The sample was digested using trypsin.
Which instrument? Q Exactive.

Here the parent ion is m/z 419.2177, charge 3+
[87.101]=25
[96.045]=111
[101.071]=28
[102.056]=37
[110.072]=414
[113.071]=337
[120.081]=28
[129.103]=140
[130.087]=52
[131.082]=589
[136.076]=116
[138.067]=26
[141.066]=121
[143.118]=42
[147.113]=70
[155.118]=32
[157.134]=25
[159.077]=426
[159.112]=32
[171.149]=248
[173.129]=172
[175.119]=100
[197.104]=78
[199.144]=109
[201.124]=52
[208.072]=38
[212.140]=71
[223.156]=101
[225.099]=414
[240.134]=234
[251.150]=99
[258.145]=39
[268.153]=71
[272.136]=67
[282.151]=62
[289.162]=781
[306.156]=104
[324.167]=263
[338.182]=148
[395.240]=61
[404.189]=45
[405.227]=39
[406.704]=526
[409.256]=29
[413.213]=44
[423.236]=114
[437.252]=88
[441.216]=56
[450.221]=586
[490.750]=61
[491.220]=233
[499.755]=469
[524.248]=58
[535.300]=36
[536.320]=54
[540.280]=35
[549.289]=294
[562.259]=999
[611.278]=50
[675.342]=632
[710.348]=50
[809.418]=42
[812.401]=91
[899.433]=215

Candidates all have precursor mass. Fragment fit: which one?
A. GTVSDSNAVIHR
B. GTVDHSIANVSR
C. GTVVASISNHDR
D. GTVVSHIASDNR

Result: D, GTVVSHIASDNR. b and y ions matched to peaks: 5 for A, 6 for B, 7 for C and 14 for D.

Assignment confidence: 0.99
Fragment matches:
110.072	H immonium
131.082	a2
141.066	b2-H2O
159.077	b2
171.149	int. VV-CO
173.129	int. TV-CO
175.119	y1
197.104	int. SH-CO
199.144	int. VV
201.124	int. TV
223.156	int. HI-CO
225.099	int. SH
240.134	b3-H2O
251.150	int. HI
258.145	b3
272.136	y2-NH3
282.151	b6-H2O 2+
289.162	y2
306.156	int. VSH-H2O
324.167	int. VSH
338.182	int. SHI
404.189	y3
406.704	y7 2+
413.213	prec-H2O 3+
423.236	int. VVSH
437.252	int. VSHI
441.216	y8-H2O 2+
450.221	y8 2+
490.750	y9-H2O 2+
491.220	y4
499.755	y9 2+
540.280	y10-H2O 2+
549.289	y10 2+
562.259	y5
675.342	y6
812.401	y7
899.433	y8